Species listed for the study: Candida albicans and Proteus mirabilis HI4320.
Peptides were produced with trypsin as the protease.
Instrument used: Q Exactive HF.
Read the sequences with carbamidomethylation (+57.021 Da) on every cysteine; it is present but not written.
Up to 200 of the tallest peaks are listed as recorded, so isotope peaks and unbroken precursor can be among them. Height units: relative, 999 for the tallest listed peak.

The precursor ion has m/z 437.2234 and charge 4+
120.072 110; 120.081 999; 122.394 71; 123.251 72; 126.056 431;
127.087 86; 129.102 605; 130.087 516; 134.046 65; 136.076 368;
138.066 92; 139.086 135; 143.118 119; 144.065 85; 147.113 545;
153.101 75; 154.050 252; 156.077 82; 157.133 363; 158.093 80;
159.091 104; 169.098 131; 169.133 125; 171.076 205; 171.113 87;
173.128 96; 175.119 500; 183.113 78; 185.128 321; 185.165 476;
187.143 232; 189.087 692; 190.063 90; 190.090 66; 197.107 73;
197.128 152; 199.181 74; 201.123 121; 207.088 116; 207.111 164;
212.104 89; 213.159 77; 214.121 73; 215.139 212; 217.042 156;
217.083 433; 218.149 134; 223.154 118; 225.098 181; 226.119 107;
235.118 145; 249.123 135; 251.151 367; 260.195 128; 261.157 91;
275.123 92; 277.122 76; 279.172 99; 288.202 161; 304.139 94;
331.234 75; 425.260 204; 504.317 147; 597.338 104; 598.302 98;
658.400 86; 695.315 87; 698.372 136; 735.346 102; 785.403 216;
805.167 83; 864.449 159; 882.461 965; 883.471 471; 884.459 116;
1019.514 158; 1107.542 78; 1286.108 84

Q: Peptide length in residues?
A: Residues: 15.

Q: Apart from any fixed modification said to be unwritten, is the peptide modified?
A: No.

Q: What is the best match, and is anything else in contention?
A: SEIVNPSHPSSWHLR
Assignment confidence: 99%

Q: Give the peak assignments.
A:
* 175.12 = y1
* 288.20 = y2
* 425.26 = y3
* 698.37 = y5
* 785.40 = y6
* 882.46 = y7
* 1019.51 = y8
* 217.08 = b2
* 158.09 = y1-NH3
* 864.45 = y7-H2O
* 189.09 = a2
* 159.09 = Imm-W
* 190.09 = a2+i
* 883.47 = y7+i

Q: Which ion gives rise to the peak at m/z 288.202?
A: The signal at m/z 288.202 corresponds to y2, namely the last 2 residues (LR), charge 1+.

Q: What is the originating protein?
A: Lipoprotein (PMI2770, B4EYT4, Proteus mirabilis), residues 94 to 108.

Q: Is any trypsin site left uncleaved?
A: Zero missed sites.